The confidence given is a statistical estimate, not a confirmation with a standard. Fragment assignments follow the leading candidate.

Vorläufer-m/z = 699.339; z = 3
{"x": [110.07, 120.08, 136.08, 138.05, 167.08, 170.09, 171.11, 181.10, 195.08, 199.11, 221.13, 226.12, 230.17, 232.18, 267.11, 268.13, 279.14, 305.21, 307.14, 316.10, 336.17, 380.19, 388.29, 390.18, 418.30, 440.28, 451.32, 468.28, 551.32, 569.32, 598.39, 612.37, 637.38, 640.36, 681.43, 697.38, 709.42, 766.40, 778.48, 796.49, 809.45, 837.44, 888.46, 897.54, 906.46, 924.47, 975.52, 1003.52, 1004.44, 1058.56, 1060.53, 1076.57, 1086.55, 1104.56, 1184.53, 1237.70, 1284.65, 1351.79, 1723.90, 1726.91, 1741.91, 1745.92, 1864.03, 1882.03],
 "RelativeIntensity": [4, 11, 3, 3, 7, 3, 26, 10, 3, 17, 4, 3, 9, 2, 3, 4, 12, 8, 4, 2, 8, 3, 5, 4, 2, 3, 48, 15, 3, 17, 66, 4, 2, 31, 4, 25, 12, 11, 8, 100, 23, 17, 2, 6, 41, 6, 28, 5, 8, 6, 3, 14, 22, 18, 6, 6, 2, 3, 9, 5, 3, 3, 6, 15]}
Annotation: y1 +K(tmtpro) (451.32); y2 +F (598.39); y4 +PT (796.49); y5 +T (897.54); b1 +(tmtpro)-Y (468.28); b2 +T (569.32); b3 +A (640.36); b4 +G (697.38); y3-H2O (681.43); y4-H2O (778.48); b2-H2O (551.32); b5-H3PO4 (766.40); b6-H3PO4 (837.44); b7-H3PO4 (1004.44); a1 (440.28); a3 (612.37); internal-PT-CO (171.11); internal-PT-H2O (181.10); internal-PT (199.11); Imm-F (120.08); Imm-Y (136.08); whole tag (305.21)
Candidates:
* (tmtpro)-YTAGS(ph)AS(ph)PTPTFK(tmtpro) 70%
* (tmtpro)-YTAGS(ph)ASPT(ph)PTFK(tmtpro) 20%
* (tmtpro)-YTAGSAS(ph)PT(ph)PTFK(tmtpro) 5%
Localization is not certain.

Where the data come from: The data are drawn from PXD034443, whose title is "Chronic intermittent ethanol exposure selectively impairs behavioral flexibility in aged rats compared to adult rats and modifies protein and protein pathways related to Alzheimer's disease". Sample origin: Rattus norvegicus. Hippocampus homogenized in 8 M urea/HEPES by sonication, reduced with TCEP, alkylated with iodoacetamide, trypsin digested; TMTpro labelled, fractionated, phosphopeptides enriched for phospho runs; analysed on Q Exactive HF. Sample conditions: material: hippocampus; time: young adult (8 weeks old at start); extract: phosphopeptide enrichment; tmt mix: ethanol gavage and water gavage rats; fraction: 3. Proteins were digested with trypsin. The instrument used was Q Exactive HF.